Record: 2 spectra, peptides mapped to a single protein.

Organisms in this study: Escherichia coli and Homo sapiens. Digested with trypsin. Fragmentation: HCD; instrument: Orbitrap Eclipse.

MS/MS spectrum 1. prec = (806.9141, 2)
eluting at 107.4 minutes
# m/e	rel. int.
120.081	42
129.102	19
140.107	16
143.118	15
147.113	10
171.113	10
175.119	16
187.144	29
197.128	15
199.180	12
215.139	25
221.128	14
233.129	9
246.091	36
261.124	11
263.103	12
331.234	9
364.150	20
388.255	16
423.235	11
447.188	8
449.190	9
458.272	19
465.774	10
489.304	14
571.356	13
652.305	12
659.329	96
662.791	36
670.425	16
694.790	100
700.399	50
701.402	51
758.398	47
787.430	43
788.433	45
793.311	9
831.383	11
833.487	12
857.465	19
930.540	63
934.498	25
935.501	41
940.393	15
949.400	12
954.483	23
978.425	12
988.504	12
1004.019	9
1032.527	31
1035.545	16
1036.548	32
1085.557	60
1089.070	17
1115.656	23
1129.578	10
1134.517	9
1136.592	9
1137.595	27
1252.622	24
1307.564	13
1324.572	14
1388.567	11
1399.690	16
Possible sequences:
  LTFDTTFSPNTGK[+56.0262]K (confidence 90%)
Peak assignments:
700.399	y6
787.430	y7
120.081	imm. F
187.144	a2
215.139	b2
934.498	y8
364.150	internal TFD
129.102	y1-H2O
1035.545	y9
388.255	y3
197.128	b2-H2O
489.304	y4
147.113	y1
1136.592	y10
331.234	y2

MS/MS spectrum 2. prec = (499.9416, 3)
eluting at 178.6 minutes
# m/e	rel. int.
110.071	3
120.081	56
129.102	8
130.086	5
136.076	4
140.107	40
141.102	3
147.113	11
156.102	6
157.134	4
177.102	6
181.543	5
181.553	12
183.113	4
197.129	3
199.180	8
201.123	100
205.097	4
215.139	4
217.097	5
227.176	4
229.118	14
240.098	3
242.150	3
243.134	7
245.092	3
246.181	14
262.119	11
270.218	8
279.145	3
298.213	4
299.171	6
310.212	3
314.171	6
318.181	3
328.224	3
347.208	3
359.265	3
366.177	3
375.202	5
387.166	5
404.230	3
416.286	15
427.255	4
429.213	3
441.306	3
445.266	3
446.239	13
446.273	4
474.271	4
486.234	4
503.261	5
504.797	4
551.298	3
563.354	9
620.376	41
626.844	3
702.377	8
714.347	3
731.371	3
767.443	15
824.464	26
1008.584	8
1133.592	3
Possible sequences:
  DIFNK[+56.0262]GFGFGLVK (confidence 90%)
Peak assignments:
201.123	a2
120.081	imm. F
620.376	y6
824.464	y8
416.286	y4
767.443	y7
229.118	b2
246.181	y2
446.239	internal FNK[+56.0262]
147.113	y1
262.119	internal FN
563.354	y5
1008.584	y9
129.102	y1-H2O
299.171	internal NK[+56.0262]
177.102	internal GF-CO
375.202	internal IFN
130.086	y1-NH3
503.261	internal FNK[+56.0262]G
504.797	y9²⁺
205.097	internal GF
731.371	b6
359.265	y3
714.347	b6-NH3
318.181	internal FGL
242.150	internal K[+56.0262]G
626.844	y11-NH3²⁺

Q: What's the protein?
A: Non-selective voltage-gated ion channel VDAC2 (VDAC2, P45880, Homo sapiens).

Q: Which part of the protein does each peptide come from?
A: DIFNKGFGFGLVK (27-39), LTFDTTFSPNTGKK (108-121).

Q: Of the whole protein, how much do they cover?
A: Of the 294 residues in the protein, the peptides cover 27, or 9%.